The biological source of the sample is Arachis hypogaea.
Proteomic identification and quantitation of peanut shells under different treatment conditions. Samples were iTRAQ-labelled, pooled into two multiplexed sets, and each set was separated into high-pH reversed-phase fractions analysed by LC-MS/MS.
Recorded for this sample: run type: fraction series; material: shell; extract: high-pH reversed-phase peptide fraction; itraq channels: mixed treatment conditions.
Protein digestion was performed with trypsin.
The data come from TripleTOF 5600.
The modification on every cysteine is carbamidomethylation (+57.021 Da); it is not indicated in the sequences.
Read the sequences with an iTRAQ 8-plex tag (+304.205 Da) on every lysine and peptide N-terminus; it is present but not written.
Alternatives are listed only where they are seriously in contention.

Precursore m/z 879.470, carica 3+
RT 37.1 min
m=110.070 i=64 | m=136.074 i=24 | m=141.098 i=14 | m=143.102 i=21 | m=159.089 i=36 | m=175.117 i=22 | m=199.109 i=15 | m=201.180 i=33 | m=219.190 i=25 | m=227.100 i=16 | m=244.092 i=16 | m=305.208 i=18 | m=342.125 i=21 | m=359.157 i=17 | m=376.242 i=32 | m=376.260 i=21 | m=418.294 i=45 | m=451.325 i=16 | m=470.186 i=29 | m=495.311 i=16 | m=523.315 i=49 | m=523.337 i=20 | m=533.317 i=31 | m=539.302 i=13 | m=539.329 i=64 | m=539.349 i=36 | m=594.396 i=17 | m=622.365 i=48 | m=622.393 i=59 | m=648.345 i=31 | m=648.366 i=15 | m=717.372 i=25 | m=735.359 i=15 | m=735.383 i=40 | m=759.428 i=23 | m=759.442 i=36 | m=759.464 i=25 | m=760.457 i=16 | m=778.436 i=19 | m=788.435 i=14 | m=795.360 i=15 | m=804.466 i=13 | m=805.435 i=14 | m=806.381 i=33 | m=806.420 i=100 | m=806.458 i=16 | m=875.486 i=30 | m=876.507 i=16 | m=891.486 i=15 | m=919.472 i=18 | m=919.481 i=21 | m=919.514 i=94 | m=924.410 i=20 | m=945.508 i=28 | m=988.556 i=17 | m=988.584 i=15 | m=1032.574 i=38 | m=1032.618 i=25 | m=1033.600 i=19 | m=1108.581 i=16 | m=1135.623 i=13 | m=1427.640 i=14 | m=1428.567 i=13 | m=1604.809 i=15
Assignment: LDDSALIPEDQFLAQHPGPLR, secure, 99%
Modified residues: only the fixed ones
Chemical formula: C111[13C]7H186N31[15N]O36
Calculated monoisotopic mass: 2635.3913 Da
Matched intensity: 39%
Bonds covered: 12 of 20
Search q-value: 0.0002
Measured neutral mass: 2635.388 Da
Annotation: 806.420: b5; 919.514: b6; 539.329: y5; 110.070: imm(H); 418.294: b1; 735.383: b4; 1032.574: b7; 648.345: b3; 533.317: b2; 875.486: y8; 470.186: int PEDQ; 717.372: b4-H2O; 175.117: y1; 342.125: int PED; 988.556: y9; 1604.809: y14; 1135.623: y10